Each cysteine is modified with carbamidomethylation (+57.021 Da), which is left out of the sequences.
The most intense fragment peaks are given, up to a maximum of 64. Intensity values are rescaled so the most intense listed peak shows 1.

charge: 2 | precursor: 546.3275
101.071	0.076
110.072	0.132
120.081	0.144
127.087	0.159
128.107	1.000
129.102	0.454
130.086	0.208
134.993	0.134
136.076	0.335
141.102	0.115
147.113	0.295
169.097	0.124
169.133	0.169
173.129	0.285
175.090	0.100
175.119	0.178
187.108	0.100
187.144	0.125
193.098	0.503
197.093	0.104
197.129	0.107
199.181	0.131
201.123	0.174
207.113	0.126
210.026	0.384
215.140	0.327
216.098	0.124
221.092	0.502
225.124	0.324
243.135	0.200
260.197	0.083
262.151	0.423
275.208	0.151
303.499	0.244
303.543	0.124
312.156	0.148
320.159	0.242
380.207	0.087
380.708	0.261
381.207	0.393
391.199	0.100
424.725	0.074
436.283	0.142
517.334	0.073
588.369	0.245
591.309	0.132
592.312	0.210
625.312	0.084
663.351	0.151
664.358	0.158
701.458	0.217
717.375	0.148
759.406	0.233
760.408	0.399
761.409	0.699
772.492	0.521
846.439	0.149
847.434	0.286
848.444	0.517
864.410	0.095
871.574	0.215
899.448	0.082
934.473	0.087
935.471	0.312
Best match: GYVALALEKK, very strong, 99%
Mods: none
Calculated mass: 1090.6386 Da
Precursor error: +1.6 ppm
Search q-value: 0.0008
Marked peaks: y1-H2O = 129.10 | y1-NH3 = 130.09 | immonium Y = 136.08 | y1 = 147.11 | a2 = 193.10 | b2 = 221.09 | y2 = 275.21 | b3 = 320.16 | b4 = 391.20 | y8++ = 436.28 | y4 = 517.33 | y5 = 588.37 | y6 = 701.46 | y7 = 772.49 | y8 = 871.57

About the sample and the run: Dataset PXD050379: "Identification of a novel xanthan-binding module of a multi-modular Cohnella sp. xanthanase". The material is from Cohnella sp. A xanthan-degrading Cohnella sp. isolate from spoiled food thickener was grown on LB, glucose mineral medium or xanthan mineral medium. Culture supernatant secretomes (three biological replicates per medium) were compared by label-free proteomics to find xanthan-induced enzymes, leading to the xanthanase CspXan9 and its novel CBM66 xanthan-binding module. Protein cleavage by trypsin. Fragmentation was carried out by HCD, with Q Exactive HF as the instrument.